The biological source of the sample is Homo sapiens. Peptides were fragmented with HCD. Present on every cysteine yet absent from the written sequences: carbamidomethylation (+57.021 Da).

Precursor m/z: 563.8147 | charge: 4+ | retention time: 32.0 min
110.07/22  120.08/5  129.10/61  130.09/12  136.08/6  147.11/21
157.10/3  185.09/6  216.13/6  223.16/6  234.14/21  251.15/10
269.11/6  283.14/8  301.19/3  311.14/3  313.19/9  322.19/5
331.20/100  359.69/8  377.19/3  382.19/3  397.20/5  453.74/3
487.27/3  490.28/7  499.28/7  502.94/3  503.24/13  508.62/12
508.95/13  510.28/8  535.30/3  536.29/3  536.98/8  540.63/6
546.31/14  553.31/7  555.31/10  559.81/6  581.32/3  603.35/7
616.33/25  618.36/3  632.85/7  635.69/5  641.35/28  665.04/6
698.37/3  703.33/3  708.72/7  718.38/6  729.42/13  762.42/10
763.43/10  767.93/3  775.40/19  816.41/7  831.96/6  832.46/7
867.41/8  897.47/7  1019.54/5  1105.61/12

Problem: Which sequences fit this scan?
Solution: KMHLAHSTLKPAAHLIGDPSK
Confidence: very strong, 99%

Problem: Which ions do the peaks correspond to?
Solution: 110.07 (imm H), 129.10 (y1-H2O), 130.09 (y1-NH3), 147.11 (y1), 157.10 (y3-H2O^2), 185.09 (int PS), 216.13 (y2-H2O), 223.16 (int HL-CO), 234.14 (y2), 251.15 (int HL), 269.11 (int MH), 313.19 (y3-H2O), 322.19 (int HLA), 331.20 (y3), 359.69 (b6^2), 377.19 (int PAAH), 382.19 (int MHL), 397.20 (b3), 453.74 (b8^2), 490.28 (int PAAHL), 503.24 (y5), 508.62 (b14^3), 508.95 (b14^3 M+1), 546.31 (b15^3), 553.31 (y11^2), 581.32 (b5), 616.33 (y6), 641.35 (b18^3), 665.04 (y19^3), 708.72 (y20^3), 718.38 (b6), 729.42 (y7), 762.42 (b14^2), 767.93 (y15^2), 1019.54 (b9), 1105.61 (y11)